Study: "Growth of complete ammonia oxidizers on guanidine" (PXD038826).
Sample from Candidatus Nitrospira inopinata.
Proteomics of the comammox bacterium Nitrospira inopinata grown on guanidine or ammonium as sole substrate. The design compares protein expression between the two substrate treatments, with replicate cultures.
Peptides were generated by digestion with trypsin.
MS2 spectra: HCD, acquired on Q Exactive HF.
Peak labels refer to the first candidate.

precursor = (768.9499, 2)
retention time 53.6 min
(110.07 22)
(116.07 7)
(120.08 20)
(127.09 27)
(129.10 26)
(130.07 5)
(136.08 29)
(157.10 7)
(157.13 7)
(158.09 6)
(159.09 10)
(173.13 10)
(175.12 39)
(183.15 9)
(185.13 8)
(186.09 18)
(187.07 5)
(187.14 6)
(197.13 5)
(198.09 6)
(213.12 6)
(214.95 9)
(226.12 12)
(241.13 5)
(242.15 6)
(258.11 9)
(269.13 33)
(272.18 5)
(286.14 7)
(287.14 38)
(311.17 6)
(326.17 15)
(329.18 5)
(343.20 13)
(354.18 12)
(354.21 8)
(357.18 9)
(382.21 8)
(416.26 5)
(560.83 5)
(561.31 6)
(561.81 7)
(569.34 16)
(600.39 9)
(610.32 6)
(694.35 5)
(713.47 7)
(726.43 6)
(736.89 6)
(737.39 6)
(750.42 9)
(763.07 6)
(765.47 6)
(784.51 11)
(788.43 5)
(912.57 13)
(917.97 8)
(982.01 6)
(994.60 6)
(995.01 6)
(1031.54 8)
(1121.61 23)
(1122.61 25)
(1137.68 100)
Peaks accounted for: y1 175.12 | y3 416.26 | y5 600.39 | y6 713.47 | y7 784.51 | y8 912.57 | y10 1137.68 | y10^2 569.34 | b2 186.09 | b3 287.14 | y10-NH3^2 560.83 | b3-H2O 269.13 | b4-H2O 382.21 | a2 158.09 | internal NTL-H2O 311.17 | internal NTL 329.18 | internal PQQ 354.18
Best match: ANTLPQQALALLQR (very strong)
Mods: none
Chemical formula: C67H117N21O20
Monoisotopic mass: 1535.8784 Da
Error: +4.5 ppm
Cleavages seen: 9 of 13
Source protein: Flagellin (hag, A0A0S4KVJ2)
Organism: Candidatus Nitrospira
Specificity: one end was not made by the enzyme
Order not shown by the fragments: A1-N2, P5-Q6, A10-L11, L12-Q13